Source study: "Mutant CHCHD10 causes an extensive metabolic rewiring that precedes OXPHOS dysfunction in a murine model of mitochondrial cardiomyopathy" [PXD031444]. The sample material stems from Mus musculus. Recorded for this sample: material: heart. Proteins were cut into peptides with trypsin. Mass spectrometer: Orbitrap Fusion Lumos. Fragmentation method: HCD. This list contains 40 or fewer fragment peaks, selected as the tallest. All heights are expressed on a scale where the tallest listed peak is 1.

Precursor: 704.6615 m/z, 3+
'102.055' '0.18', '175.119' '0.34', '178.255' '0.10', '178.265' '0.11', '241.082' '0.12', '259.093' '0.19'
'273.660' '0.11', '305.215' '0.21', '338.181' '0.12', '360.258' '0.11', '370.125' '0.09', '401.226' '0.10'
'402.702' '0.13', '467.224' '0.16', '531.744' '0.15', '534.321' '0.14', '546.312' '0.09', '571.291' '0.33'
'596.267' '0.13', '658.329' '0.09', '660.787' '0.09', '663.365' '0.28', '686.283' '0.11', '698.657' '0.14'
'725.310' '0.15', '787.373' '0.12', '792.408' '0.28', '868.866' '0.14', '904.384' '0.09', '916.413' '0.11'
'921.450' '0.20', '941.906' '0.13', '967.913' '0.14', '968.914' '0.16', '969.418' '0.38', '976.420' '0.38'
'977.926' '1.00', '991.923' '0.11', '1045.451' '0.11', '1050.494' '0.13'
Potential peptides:
  (tmtpro)-AGTEEEEEEEEQSRR (almost certain, 99%)
Molecular formula: C77[13C]7H135N23[15N]2O38 | Calculated mass: 2110.9575 Da | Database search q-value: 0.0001 | Protein match: Proteasome assembly chaperone 1 (Psmg1, Q9JK23) | Residues whose order the peaks leave open: G2-T3, Q12-R14
Fragment matches: 102.055 [imm. E]; 175.119 [y1+]; 241.082 [internal-EE-H2O]; 259.093 [internal-EE]; 273.660 [y4++]; 305.215 [tag ion]; 338.181 [y5++]; 401.226 [y3-NH3+]; 402.702 [y6++]; 467.224 [y7++]; 531.744 [y8++]; 534.321 [b3+]; 546.312 [y4+]; 596.267 [y9++]; 658.329 [y5-NH3+]; 660.787 [y10++]; 663.365 [b4+]; 698.657 [p-H2O+++]; 725.310 [y11++]; 787.373 [y6-NH3+]; 792.408 [b5+]; 868.866 [y14++]; 916.413 [y7-NH3+]; 921.450 [b6+]; 1045.451 [y8-NH3+]; 1050.494 [b7+]